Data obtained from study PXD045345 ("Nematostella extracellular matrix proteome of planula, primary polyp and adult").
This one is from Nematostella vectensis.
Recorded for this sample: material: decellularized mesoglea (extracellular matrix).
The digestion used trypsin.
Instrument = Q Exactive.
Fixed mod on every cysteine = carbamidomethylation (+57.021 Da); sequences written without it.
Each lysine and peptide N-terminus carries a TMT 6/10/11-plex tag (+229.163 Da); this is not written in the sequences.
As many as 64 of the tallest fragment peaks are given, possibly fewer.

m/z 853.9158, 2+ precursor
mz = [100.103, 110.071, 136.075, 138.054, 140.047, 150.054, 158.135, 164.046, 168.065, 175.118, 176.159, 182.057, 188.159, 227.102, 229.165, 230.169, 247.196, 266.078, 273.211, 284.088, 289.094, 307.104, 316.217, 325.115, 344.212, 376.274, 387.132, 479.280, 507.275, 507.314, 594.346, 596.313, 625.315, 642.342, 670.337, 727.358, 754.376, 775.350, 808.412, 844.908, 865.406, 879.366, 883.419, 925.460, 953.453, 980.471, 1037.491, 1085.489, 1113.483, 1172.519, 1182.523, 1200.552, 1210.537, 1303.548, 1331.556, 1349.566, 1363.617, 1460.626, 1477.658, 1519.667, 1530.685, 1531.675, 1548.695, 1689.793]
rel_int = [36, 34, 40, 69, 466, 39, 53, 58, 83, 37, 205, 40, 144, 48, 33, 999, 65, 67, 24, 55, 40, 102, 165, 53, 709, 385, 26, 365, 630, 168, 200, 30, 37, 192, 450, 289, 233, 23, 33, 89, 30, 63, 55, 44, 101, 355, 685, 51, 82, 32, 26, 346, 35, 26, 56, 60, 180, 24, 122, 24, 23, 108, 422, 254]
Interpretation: NYYGPECSMK - very high, 99%
Error: -2.3 ppm | Intensity explained: 70% | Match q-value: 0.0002 | Protein match: Delta-like protein (NEMVEDRAFT_v1g119841, A7SIT2) | Position in protein: 5-14 | Organism: Nematostella vectensis | Order taken from the database: none
Ion assignments:
- Y immonium, 136.075
- int PE, 227.102
- intact tag, 230.169
- a1, 316.217
- b1, 344.212
- y1, 376.274
- int PEC, 387.132
- a2, 479.280
- b2, 507.275
- y2, 507.314
- y3, 594.346
- a3, 642.342
- b3, 670.337
- b4, 727.358
- y4, 754.376
- precursor-H2O++, 844.908
- y5-H2O, 865.406
- y5, 883.419
- a6, 925.460
- b6, 953.453
- y6, 980.471
- y7, 1037.491
- a7, 1085.489
- b7, 1113.483
- y8, 1200.552
- b9, 1331.556
- y9, 1363.617